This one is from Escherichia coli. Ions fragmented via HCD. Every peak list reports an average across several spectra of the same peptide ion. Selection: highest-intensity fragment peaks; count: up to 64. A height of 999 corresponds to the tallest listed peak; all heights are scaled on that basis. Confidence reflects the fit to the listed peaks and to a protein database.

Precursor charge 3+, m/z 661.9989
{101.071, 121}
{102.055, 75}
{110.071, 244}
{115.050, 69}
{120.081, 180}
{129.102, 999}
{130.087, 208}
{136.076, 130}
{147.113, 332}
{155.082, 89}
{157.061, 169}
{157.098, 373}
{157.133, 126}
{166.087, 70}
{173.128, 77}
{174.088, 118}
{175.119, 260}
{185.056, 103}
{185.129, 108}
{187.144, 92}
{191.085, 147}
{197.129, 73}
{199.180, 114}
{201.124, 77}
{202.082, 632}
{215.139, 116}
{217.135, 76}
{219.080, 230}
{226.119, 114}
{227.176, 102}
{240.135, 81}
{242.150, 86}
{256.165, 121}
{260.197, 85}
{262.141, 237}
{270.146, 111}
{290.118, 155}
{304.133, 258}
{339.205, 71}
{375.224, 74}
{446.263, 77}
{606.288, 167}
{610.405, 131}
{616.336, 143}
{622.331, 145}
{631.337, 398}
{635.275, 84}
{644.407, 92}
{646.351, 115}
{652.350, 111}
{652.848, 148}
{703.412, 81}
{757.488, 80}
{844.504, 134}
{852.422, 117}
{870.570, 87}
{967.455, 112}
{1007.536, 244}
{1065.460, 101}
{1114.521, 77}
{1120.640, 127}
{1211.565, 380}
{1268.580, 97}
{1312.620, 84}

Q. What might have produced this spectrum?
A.
1) GVM(+15.99)AALLTPFDQQQALDK, carrying a sodium ion in place of a proton (+21.982 Da) at an undetermined site, secure

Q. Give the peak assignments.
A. 129.102 -> a2, 1211.565 -> y10, 157.098 -> b2, 147.113 -> y1, 304.133 -> b3, 262.141 -> y2, 130.087 -> y1-17, 120.081 -> imm. F, 606.288 -> y10^2+, 290.118 -> int. M(+15.99)AA, 256.165 -> int. AAL, 101.071 -> imm. Q, 967.455 -> y8, 1312.620 -> y11, 240.135 -> b3-64, 446.263 -> y4, 1114.521 -> y9, 375.224 -> y3

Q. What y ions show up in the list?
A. y1, y2, y3, y4, y8, y9, y10 and y11.

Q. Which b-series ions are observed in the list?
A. b2 and b3.